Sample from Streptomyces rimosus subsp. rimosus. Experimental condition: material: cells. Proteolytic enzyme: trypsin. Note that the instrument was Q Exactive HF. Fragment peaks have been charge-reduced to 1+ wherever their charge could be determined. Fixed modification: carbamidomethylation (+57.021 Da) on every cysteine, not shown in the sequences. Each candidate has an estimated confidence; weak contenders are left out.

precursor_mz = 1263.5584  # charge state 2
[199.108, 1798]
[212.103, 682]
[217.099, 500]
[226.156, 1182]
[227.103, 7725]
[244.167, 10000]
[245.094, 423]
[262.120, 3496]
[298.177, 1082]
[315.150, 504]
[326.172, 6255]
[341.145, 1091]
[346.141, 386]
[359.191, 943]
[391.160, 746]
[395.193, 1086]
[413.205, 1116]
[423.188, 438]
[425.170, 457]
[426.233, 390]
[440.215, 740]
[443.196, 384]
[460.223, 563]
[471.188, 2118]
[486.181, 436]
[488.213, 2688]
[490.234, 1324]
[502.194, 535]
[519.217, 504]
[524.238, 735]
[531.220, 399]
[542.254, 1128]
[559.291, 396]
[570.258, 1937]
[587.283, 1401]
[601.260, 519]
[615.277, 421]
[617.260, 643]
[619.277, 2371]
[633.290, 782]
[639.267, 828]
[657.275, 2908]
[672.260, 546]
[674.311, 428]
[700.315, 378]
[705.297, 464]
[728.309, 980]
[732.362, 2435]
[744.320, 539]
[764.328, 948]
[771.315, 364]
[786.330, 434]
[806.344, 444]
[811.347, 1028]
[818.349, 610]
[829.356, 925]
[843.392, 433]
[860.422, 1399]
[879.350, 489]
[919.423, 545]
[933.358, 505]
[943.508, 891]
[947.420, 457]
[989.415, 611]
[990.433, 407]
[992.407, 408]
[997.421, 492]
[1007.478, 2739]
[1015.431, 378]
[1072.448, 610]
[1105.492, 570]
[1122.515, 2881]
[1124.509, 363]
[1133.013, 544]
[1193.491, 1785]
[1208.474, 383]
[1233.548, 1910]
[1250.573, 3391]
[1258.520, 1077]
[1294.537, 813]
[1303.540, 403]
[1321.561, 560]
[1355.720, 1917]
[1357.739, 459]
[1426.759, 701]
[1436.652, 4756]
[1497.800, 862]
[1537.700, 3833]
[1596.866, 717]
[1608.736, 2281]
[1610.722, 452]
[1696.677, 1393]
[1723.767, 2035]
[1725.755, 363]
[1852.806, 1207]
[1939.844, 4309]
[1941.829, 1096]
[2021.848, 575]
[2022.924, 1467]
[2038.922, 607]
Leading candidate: FNPEVSEDATWQDFQLEMDPK
Confidence in the match: 0.99
Other contenders: none in contention
Mods: none
Monoisotopic mass: 2525.1057 Da
Precursor mass error: -1.4 ppm
Explained intensity: 72%
Protein: Succinate dehydrogenase iron-sulfur subunit (sdhB, A0ABY3YZP7)
Residues: 33-53
Residues the ladder does not order: F1-N2, P3-E4, P20-K21
Peaks accounted for: [(199.108, "internal PE-CO"), (212.103, "internal NP"), (226.156, "y2-H2O+"), (227.103, "internal PE"), (244.167, "y2+"), (245.094, "b2-NH3+"), (262.120, "b2+"), (326.172, "internal PEV"), (341.145, "internal NPE"), (359.191, "y3+"), (391.160, "internal QDF"), (413.205, "internal PEVS"), (440.215, "internal NPEV"), (460.223, "a4+"), (471.188, "b4-NH3+"), (488.213, "b4+"), (490.234, "y4+"), (519.217, "internal QDFQ"), (531.220, "internal TWQD"), (559.291, "a5+"), (570.258, "b5-NH3+"), (587.283, "b5+"), (601.260, "y5-H2O+"), (619.277, "y5+"), (657.275, "internal PEVSED"), (674.311, "b6+"), (732.362, "y6+"), (786.330, "b7-NH3+"), (843.392, "y7-NH3+"), (860.422, "y7+"), (989.415, "b9+"), (1007.478, "y8+"), (1072.448, "b10-H2O+"), (1105.492, "y9-NH3+"), (1122.515, "y9+"), (1124.509, "y19-NH3++"), (1133.013, "y19++"), (1233.548, "y10-NH3+"), (1250.573, "y10+"), (1258.520, "b11-H2O+"), (1436.652, "y11+"), (1537.700, "y12+"), (1608.736, "y13+"), (1723.767, "y14+"), (1852.806, "y15+"), (1939.844, "y16+"), (2038.922, "y17+")]